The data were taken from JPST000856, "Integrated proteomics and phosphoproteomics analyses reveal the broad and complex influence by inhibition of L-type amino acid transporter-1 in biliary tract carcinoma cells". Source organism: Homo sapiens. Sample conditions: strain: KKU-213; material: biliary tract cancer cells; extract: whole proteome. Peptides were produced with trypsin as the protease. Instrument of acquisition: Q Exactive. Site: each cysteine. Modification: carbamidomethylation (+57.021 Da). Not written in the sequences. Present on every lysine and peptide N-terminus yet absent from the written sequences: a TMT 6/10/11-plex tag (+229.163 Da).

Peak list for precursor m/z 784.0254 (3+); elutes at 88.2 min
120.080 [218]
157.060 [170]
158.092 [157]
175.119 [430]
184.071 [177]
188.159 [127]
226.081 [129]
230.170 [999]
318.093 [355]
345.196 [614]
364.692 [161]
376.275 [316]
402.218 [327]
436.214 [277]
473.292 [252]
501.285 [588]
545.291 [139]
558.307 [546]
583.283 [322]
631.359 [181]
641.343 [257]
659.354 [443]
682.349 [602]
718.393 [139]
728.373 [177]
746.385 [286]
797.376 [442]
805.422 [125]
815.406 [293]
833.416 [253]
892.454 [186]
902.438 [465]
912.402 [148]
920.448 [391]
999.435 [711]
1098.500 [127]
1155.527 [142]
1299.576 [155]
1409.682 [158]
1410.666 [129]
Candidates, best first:
1. N(+0.98)GVGTSSSMGSGVSDDVFSSSR, firm, 99%
PTMs: deamidation on N1 | Formula: C91[13C]4H153N26[15N]O40S | Theoretical neutral mass: 2349.0593 Da | Error: -2.1 ppm | Explained intensity: 88% | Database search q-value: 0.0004 | Protein: Desmoplakin (DSP, P15924) | Residues: 2565-2586 | Taxon: Homo sapiens
Marked peaks:
120.080 [218] [immonium F]
157.060 [170] [?]
158.092 [157] [y1-NH3+]
175.119 [430] [y1+]
184.071 [177] [?]
188.159 [127] [?]
226.081 [129] [?]
230.170 [999] [whole tag]
318.093 [355] [int SDD]
345.196 [614] [b1+]
364.692 [161] [?]
376.275 [316] [?]
402.218 [327] [b2+]
436.214 [277] [y4+]
473.292 [252] [a3+]
501.285 [588] [b3+]
545.291 [139] [?]
558.307 [546] [b4+]
583.283 [322] [y5+]
631.359 [181] [a5+]
641.343 [257] [b5-H2O+]
659.354 [443] [b5+]
682.349 [602] [y6+]
718.393 [139] [a6+]
728.373 [177] [b6-H2O+]
746.385 [286] [b6+]
797.376 [442] [y7+]
805.422 [125] [a7+]
815.406 [293] [b7-H2O+]
833.416 [253] [b7+]
892.454 [186] [a8+]
902.438 [465] [b8-H2O+]
912.402 [148] [y8+]
920.448 [391] [b8+]
999.435 [711] [y9+]
1098.500 [127] [y10+]
1155.527 [142] [y11+]
1299.576 [155] [y13+]
1409.682 [158] [?]
1410.666 [129] [?]